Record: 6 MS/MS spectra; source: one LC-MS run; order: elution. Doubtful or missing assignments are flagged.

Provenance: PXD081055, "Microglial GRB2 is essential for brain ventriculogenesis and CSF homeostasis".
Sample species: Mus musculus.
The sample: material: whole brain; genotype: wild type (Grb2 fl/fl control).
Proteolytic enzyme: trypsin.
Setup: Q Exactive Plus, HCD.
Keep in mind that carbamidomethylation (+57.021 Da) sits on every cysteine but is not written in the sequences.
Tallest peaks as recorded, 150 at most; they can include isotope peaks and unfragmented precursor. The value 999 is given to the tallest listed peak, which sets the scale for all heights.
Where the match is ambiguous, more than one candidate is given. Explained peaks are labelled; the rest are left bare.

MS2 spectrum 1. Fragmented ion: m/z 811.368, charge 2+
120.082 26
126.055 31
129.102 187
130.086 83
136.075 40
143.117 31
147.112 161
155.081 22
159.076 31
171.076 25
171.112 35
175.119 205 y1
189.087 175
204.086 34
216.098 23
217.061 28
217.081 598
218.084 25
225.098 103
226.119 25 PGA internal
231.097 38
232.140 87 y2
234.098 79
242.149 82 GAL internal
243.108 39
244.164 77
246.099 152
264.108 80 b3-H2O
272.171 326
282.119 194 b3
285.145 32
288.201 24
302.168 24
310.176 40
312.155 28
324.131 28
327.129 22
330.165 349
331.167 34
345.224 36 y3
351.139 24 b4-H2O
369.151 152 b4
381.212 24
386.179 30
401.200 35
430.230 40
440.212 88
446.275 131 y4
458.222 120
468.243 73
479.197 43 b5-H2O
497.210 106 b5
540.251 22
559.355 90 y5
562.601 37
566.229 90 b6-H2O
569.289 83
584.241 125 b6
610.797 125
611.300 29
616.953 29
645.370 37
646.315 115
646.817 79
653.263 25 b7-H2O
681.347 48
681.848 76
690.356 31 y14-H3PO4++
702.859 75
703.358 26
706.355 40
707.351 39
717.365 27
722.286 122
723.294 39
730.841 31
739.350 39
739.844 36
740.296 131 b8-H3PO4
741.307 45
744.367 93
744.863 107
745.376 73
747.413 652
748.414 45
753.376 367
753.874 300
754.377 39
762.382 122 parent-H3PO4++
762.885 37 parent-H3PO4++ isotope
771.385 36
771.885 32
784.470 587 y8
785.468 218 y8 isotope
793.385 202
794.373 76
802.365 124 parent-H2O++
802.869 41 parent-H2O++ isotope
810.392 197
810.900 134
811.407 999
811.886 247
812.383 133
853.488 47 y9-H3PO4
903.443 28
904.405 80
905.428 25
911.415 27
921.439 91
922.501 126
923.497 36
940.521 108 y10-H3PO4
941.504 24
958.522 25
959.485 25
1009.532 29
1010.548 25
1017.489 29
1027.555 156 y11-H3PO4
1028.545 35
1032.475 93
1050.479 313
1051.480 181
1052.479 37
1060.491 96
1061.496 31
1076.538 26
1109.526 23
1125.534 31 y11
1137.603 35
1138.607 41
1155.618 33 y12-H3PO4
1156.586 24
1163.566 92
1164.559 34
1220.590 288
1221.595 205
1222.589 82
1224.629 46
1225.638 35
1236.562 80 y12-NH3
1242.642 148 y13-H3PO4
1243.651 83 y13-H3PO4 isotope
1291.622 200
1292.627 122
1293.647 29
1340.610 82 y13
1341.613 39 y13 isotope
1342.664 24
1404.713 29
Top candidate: GSHSQSSS[Phospho]PGALTLGR - probable; alternatively GSHSQSS[Phospho]SPGALTLGR - unlikely
The peaks do not settle the modification site.
PTMs: phosphorylation on S8
Monoisotopic mass: 1620.7257 Da
Precursor neutral mass: 1620.721 Da
Stretches of unproven order: G1-H3, S7-S8, P9-A11

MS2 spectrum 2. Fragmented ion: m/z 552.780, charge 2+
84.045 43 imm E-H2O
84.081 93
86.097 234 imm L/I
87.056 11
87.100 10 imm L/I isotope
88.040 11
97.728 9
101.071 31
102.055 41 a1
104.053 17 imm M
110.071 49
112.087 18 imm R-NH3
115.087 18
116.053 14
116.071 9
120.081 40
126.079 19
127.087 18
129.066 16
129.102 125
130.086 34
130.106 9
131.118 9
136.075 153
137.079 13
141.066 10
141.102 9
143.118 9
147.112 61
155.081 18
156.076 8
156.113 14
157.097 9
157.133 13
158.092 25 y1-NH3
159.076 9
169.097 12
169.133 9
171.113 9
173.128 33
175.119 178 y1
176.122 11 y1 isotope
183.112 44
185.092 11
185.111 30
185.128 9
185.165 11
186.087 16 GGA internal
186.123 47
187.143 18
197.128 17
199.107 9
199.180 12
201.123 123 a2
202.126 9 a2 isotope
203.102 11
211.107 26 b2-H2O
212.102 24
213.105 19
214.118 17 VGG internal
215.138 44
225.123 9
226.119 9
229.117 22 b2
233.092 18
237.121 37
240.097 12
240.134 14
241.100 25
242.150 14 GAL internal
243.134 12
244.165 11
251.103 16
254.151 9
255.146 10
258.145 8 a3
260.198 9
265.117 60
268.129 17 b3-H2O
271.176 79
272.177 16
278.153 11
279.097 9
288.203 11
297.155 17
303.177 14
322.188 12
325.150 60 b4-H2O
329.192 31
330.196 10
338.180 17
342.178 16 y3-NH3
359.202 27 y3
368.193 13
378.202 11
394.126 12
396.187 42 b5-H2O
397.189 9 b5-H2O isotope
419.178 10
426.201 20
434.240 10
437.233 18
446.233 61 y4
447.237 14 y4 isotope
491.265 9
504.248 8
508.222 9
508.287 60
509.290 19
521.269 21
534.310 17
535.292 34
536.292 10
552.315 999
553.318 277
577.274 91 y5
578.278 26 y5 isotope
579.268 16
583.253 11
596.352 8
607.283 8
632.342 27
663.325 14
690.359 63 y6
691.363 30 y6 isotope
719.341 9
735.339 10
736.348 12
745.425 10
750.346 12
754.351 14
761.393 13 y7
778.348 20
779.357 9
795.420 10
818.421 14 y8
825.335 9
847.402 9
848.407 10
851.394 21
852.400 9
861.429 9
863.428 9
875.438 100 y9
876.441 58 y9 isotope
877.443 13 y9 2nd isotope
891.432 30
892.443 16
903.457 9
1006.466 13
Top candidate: EVGGALMSPSR via the M+1 peak - confident
PTMs: none
Monoisotopic mass: 1102.5441 Da
Precursor neutral mass: 1103.545 Da (M+1 peak)
Stretches of unproven order: E1-V2, P9-S10

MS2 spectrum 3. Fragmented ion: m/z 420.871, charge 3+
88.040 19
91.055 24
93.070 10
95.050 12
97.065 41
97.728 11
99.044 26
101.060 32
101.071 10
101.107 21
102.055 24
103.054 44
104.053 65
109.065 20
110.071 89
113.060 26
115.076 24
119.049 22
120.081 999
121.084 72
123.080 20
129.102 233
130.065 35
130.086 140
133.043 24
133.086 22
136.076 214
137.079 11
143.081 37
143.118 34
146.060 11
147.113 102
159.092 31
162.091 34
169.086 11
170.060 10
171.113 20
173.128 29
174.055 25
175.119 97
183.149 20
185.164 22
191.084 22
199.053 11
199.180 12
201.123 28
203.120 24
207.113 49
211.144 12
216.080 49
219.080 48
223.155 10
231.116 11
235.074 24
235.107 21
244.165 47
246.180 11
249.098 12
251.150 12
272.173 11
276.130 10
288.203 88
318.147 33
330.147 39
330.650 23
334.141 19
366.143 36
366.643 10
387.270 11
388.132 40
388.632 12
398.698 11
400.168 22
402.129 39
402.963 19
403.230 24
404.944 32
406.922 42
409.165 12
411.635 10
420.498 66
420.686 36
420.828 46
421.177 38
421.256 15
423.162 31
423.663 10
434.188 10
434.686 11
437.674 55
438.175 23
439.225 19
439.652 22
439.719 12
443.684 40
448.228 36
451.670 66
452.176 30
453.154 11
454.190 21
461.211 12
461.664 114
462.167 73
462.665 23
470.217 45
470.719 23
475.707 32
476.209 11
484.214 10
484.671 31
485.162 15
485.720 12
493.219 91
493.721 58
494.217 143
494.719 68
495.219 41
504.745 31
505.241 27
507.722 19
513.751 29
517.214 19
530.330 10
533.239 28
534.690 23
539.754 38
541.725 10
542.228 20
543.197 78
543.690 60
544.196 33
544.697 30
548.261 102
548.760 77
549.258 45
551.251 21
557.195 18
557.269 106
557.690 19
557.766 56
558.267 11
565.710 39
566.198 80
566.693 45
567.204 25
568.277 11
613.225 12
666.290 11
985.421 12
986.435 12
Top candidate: unidentified
Precursor neutral mass: 1259.591 Da

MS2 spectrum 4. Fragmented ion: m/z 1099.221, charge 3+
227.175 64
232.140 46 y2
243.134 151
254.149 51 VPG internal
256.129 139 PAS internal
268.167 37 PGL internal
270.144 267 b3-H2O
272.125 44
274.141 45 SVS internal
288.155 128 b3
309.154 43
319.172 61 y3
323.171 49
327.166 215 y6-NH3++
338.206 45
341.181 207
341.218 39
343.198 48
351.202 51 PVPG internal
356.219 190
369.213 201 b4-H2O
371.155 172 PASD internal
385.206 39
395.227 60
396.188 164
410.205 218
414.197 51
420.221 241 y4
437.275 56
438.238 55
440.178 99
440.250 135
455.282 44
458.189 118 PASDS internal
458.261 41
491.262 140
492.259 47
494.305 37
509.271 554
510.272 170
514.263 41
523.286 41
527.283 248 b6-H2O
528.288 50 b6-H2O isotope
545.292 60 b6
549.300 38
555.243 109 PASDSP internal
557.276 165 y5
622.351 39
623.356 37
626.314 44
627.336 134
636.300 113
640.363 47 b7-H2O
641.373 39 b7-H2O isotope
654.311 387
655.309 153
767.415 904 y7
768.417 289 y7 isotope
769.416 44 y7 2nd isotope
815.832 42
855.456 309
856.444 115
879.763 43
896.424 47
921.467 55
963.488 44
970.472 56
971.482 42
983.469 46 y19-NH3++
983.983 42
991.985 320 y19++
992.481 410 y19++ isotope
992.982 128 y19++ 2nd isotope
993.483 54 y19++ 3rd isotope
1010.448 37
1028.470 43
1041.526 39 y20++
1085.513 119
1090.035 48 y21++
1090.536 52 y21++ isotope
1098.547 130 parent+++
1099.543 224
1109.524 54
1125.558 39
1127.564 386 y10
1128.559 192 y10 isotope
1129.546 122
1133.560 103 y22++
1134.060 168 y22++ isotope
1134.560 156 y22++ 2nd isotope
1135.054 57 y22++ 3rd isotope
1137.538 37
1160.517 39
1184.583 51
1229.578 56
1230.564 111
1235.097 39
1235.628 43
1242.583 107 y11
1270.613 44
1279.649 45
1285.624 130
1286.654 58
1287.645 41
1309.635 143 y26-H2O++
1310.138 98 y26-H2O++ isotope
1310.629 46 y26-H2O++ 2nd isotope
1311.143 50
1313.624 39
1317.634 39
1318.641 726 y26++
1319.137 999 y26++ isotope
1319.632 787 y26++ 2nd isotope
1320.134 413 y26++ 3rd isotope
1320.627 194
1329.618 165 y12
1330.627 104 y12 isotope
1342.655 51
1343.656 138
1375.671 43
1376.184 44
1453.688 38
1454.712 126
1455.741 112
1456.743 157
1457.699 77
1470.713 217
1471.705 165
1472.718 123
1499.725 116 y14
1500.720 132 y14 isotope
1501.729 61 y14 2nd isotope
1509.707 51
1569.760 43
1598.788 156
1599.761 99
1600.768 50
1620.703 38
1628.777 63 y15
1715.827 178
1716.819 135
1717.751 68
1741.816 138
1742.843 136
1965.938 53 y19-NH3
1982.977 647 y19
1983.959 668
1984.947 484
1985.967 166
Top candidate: SISVSALPASDSPVPGLSEGLSDSCIPLHTSGR via the M+2 peak - probable
PTMs: only the fixed ones
Monoisotopic mass: 3292.6245 Da
Precursor neutral mass: 3294.641 Da (M+2 peak)
Stretches of unproven order: S1-S3, V4-A6, P8-D11, P15-S18, G20-L21, S24-I26, P27-L28, G32-R33

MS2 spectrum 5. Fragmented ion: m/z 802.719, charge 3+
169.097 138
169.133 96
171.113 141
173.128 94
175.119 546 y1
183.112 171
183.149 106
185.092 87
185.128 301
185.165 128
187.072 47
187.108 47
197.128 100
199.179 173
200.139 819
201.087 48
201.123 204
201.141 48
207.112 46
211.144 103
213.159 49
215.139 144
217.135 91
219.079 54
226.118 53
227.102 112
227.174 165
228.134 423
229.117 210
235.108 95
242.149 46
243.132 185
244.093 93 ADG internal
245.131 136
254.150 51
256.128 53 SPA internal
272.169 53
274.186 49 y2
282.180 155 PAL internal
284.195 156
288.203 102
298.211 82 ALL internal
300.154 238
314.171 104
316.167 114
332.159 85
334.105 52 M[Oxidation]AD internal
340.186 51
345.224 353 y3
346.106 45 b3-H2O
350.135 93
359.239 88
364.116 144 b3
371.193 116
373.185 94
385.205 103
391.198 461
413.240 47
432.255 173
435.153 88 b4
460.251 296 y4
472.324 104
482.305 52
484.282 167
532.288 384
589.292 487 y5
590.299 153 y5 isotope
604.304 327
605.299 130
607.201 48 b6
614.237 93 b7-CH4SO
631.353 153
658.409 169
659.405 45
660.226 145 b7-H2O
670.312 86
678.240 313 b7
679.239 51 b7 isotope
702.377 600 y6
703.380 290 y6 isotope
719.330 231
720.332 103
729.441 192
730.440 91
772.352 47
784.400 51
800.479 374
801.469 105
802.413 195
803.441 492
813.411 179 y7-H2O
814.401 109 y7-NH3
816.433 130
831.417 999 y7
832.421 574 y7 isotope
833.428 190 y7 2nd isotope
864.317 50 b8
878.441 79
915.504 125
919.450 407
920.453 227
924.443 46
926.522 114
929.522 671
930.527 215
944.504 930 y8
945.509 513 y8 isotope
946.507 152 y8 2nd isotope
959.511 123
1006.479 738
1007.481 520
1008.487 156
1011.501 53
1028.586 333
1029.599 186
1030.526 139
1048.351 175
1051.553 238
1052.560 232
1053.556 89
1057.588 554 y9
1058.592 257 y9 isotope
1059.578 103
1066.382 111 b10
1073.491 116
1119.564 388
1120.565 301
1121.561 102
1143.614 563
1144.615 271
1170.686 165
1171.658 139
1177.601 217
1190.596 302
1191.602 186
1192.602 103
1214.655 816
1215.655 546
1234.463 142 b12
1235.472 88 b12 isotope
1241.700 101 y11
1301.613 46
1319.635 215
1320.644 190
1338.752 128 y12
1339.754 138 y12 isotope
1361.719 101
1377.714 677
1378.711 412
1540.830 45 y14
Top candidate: DTM[Oxidation]ADGAWDSPALLLELEDAVR via the M+2 peak - confident
PTMs: oxidation on M3
Monoisotopic mass: 2403.1264 Da
Precursor neutral mass: 2405.135 Da (M+2 peak)
Stretches of unproven order: D1-M3, D5-G6, D9-S10

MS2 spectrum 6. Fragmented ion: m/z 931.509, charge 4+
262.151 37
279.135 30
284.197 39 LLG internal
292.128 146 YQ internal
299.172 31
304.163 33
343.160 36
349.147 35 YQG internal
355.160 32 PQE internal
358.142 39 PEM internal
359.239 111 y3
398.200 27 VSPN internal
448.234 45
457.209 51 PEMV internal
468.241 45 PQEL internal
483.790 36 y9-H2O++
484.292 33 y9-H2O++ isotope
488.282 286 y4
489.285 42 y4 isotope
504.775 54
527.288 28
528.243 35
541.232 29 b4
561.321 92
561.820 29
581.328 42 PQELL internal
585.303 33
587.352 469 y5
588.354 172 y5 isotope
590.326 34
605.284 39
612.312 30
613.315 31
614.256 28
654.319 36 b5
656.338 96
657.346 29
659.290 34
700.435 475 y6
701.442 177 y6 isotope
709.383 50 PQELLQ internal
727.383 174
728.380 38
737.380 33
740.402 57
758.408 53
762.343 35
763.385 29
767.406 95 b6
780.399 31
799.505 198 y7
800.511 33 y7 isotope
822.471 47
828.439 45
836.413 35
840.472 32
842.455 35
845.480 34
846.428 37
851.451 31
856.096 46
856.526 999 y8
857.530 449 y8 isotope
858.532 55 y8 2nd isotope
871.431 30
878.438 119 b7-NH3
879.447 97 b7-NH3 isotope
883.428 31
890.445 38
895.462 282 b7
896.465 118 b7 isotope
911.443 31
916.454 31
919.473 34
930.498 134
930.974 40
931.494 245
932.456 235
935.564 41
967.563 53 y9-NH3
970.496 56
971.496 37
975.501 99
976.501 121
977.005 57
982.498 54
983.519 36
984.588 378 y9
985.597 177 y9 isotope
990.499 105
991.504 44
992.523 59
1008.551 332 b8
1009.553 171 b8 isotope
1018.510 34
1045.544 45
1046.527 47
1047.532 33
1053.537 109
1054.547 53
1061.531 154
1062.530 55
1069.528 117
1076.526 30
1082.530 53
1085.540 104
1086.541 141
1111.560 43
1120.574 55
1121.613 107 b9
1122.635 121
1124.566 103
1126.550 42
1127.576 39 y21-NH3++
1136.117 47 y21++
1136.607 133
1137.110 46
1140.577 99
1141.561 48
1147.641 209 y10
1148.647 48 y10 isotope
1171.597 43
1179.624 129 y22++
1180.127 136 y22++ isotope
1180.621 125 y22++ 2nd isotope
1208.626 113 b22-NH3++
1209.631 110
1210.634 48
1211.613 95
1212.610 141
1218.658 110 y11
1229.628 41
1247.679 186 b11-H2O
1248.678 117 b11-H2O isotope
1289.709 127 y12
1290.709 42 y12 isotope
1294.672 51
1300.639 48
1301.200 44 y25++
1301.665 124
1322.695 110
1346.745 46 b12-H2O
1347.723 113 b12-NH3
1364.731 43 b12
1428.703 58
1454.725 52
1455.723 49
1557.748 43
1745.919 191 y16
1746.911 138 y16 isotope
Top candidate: WPQELLQLLGSVSPNSVKPEMVAAYQGVLVELAR via the M+1 peak - confident
PTMs: none
Monoisotopic mass: 3720.9913 Da
Precursor neutral mass: 3722.007 Da (M+1 peak)
Stretches of unproven order: W1-E4, G10-V12, P14-K18, P19-V22, L32-R34